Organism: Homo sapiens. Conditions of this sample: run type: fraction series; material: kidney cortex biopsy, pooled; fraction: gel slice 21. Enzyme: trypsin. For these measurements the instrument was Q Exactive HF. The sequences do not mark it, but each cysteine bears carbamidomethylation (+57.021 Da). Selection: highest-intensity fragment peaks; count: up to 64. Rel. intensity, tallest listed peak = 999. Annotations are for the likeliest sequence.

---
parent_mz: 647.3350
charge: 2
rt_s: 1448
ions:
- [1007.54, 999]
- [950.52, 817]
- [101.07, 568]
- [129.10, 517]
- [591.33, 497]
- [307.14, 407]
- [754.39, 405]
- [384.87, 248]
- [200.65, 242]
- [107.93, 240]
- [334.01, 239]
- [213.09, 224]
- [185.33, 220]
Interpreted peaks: 101.07 imm(Q), 129.10 y1-H2O, 307.14 y2, 591.33 y5, 754.39 y6, 950.52 y8, 1007.54 y9
Likeliest peptide: ASQGPVYKGVCK [90%]
Calculated mass: 1292.6547 Da
Precursor mass error: +0.6 ppm
Bonds covered: 5 of 11
Protein: Calcium-regulated heat-stable protein 1 (CARHSP1, Q9Y2V2)
Location: 57-68
Neutral mass: 1292.655 Da
Order not fixed by the main ion series: A1-Q3, P5-V6, K8-V10, C11-K12